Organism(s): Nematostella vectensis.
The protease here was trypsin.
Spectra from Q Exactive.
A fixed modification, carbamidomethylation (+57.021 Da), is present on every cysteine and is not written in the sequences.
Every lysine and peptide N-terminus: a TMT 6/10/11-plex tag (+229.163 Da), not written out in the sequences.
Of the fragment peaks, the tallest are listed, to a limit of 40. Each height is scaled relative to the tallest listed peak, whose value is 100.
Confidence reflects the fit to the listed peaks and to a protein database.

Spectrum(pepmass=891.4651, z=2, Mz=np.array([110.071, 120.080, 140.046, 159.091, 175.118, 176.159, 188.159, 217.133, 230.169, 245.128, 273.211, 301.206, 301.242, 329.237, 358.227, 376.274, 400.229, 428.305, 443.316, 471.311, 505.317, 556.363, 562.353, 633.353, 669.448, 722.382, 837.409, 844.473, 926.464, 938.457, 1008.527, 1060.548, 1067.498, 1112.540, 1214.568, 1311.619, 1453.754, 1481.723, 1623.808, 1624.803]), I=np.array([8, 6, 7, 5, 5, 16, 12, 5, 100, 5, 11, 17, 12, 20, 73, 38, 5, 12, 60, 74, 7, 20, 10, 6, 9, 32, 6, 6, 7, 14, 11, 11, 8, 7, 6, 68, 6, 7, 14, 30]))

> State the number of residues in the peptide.
Length: 11 residues.

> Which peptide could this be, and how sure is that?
{"AGIPFETDCWK": "99%"}

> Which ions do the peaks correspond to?
120.080,immonium F
159.091,immonium W
217.133,internal PF-CO
230.169,intact tag
245.128,internal PF
273.211,a1
301.206,b1
358.227,b2
376.274,y1
443.316,a3
471.311,b3
562.353,y2
722.382,y3
837.409,y4
844.473,b6
938.457,y5
1060.548,b8
1067.498,y6
1214.568,y7
1311.619,y8
1481.723,y10

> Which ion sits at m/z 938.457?
The identity of the m/z 938.457 peak is y5: the last 5 residues (TDCWK), charge 1+.

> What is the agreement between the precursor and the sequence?
The calculated m/z is 891.4685, so the error is -3.8 ppm.

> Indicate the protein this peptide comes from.
Carbohydrate kinase PfkB domain-containing protein (NEMVEDRAFT_v1g192278, A7SQ37), residues 441 to 451.

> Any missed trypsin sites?
It has none.